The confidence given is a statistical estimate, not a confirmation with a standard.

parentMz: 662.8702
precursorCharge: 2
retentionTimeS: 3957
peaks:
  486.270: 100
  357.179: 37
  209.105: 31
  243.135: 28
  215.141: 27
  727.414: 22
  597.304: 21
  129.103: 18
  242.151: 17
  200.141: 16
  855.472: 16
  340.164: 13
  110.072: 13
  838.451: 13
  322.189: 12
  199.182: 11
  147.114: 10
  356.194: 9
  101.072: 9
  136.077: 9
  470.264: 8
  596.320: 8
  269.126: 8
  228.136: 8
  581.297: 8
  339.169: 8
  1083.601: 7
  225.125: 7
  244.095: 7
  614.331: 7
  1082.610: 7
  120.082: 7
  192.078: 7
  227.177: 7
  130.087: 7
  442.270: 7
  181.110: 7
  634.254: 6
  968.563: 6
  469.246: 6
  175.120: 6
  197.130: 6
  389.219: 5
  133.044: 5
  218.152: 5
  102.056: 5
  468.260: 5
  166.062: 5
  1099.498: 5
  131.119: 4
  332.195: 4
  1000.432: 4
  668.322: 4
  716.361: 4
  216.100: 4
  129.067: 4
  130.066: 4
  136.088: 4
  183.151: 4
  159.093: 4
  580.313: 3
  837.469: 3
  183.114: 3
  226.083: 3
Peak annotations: Q immonium (101.072), y1-H2O (129.103), y1-NH3 (130.087), y1 (147.114), y2-H2O (200.141), internal QN(deam)-CO (216.100), y2 (218.152), b2-NH3 (225.125), b2 (242.151), internal QN(deam) (244.095), internal PGN (269.126), y3 (332.195), b3-H2O (339.169), internal PGNA (340.164), b3 (357.179), y4 (389.219), a4 (442.270), y5-NH3 (469.246), b4 (470.264), y5 (486.270), b5-H2O (580.313), b5-NH3 (581.297), y6-NH3 (597.304), y6 (614.331), y7 (727.414), y8-NH3 (838.451), y8 (855.472), y9 (968.563)
Proposed sequence: LQN(deam)LQLQPGNAK [tentative] or LQ(deam)NLQLQPGNAK [tentative]
The site of the modification is ambiguous.
Protein match: Sterol carrier protein 2 (SCP2, P22307)

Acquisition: The biological material was derived from Homo sapiens. Recorded for this sample: method: Q Exactive, LC-MS/MS. The peptides come from proteins digested with trypsin. How were the ions fragmented? By HCD.